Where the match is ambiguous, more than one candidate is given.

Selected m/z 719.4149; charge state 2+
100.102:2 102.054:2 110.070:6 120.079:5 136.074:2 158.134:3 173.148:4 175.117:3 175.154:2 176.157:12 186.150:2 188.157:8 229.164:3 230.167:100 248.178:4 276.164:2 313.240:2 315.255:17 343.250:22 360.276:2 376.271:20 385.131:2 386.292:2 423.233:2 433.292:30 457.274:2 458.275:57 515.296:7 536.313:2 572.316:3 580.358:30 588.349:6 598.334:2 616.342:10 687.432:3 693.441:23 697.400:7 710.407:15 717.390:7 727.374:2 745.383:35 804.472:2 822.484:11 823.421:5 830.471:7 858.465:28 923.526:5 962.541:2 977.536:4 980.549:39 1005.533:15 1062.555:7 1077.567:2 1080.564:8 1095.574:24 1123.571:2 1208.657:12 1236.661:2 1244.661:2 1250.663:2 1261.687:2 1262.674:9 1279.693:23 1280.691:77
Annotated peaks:
  102.05 immonium E
  120.08 immonium F
  230.17 tag ion
  315.26 a1
  343.25 b1
  376.27 y1
  433.29 y2
  458.28 b2
  515.30 b3
  580.36 y3
  588.35 a4
  598.33 b4-18
  616.34 b4
  693.44 y4
  710.41 p-18(2+)
  717.39 a5
  727.37 b5-18
  745.38 b5
  804.47 y5-18
  822.48 y5
  830.47 a6
  858.47 b6
  923.53 y6
  962.54 y7-18
  977.54 a7
  980.55 y7
  1005.53 b7
  1062.56 b8
  1077.57 y8-18
  1095.57 y8
Potential peptides:
1) [TMT6plex]-LDGTELFGK[TMT6plex] [almost certain]
Modified residues: a TMT 6/10/11-plex tag on the N-terminus and a TMT 6/10/11-plex tag on K9
Precursor mass error: -8.9 ppm
Intensity explained: 71%
Bonds covered: 8 of 8
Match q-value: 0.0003
From protein: RRM domain-containing protein (NEMVEDRAFT_v1g85456, A7RL13)
Location: 161-169
Taxon: Nematostella vectensis
Order not shown by the fragments: none

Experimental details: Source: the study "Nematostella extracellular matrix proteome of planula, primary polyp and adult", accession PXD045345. The sample was sourced from Nematostella vectensis. Conditions of this sample: material: decellularized mesoglea (extracellular matrix). The protease used was trypsin. Measured on Q Exactive.